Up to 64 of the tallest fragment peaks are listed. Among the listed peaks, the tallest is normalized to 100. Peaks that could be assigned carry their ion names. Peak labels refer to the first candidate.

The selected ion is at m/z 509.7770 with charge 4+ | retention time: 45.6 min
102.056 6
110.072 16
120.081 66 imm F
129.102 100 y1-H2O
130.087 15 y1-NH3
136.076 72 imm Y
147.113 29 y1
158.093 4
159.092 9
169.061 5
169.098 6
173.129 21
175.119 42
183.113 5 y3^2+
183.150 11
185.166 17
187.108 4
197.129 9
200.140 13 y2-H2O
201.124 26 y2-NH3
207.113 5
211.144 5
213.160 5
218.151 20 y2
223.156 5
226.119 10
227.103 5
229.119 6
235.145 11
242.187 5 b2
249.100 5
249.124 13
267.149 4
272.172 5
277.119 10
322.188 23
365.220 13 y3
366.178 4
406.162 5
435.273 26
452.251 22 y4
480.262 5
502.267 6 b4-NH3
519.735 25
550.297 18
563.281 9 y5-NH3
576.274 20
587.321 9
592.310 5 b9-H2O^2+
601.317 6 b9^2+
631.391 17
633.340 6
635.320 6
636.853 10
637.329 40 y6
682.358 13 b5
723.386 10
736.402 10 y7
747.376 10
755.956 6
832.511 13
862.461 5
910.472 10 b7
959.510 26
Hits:
- KIYNYLDKYVVGQSFAK | very strong
Mods: none | Monoisotopic mass: 2035.0779 Da | Matched intensity: 50% | Bond coverage: 10 of 16 | Protein match: ATP-dependent clpX-like chaperone, mitochondrial (CLPX, O76031) | Taxon: Homo sapiens | Neutral mass: 2035.079 Da | Order not shown by the fragments: K1-I2, Y3-Y5, L6-D7, K8-Y9, G12-Q13

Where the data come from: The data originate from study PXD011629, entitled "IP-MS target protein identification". Conditions of this sample: material: SDS-PAGE gel band of immunoprecipitate; treatment: immunoprecipitation with monoclonal antibody; extract: antibody pull-down, in-gel digest. The digesting enzyme was trypsin. Fragmented using HCD.